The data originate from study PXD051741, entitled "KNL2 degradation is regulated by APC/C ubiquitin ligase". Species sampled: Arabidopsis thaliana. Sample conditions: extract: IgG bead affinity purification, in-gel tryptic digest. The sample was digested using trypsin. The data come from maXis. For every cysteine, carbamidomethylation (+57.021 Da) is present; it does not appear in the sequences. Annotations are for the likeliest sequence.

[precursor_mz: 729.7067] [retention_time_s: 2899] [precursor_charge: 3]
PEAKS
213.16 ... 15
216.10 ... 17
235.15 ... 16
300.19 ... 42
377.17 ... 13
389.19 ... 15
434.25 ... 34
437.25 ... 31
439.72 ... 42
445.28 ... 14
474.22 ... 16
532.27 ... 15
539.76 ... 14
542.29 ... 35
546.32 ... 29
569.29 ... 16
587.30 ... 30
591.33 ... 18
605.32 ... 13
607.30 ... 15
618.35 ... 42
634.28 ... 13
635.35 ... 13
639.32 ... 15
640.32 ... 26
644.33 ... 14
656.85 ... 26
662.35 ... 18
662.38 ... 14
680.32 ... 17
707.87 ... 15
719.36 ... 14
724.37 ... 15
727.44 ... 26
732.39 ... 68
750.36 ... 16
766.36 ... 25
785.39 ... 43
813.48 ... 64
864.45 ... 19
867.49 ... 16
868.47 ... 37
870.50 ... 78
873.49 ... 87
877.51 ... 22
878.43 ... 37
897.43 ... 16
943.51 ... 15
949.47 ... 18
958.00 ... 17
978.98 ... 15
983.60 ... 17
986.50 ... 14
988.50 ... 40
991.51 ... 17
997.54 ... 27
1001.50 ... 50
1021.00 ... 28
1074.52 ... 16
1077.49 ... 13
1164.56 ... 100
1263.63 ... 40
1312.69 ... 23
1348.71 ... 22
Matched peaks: 618.35 -> y6, 868.47 -> y8 +HL, 997.54 -> y9 +E, 591.33 -> y11^2 +AL, 1077.49 -> b11, 785.39 -> b15^2, 1021.00 -> b20^2, 640.32 -> y12-NH3^2, 978.98 -> y19-NH3^2, 587.30 -> b6-NH3
Likeliest peptide: RGGLGYGETDALEHLVTEAAK (probable)
Chemical formula: C94H151N27O33; Calculated monoisotopic mass: 2186.0968 Da; Explained intensity: 16%; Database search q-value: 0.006; Measured neutral mass: 2186.098 Da; Residues whose order the peaks leave open: R1-D10, H14-L15, V16-A20